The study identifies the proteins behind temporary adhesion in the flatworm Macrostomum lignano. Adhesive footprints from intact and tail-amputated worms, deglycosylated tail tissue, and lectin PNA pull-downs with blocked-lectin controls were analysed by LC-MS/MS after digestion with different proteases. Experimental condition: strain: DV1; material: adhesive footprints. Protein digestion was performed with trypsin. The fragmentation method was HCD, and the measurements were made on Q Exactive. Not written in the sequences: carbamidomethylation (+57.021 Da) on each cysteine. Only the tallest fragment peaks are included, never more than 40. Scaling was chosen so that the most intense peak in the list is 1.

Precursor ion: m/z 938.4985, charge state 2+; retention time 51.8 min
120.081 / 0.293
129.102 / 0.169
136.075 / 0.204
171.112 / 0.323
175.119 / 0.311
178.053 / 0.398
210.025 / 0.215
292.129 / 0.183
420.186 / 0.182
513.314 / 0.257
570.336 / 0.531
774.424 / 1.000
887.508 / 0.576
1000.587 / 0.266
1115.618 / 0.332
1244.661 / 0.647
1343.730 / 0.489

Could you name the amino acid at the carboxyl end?
The residue is arginine (R).

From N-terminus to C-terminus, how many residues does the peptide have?
Length: 19 residues.

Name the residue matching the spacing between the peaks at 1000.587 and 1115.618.
The gap is 115.031, which matches aspartate (D), residue mass 115.027.

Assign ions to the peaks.
175.119 is y1 +R; 513.314 is y5; 570.336 is y6 +G; 774.424 is y8 +GF; 887.508 is y9 +L; 1000.587 is y10 +L; 1115.618 is y11 +D; 1244.661 is y12 +E; 1343.730 is y13 +V; 171.112 is b2 +IG; 292.129 is internal SGF; 120.081 is immonium F

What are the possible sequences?
IGASGFVEDLLGFGPVAAR, probability 99%

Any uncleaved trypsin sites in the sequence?
None were missed.

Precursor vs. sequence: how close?
The calculated m/z comes out at 938.5018, for an error of -3.5 ppm.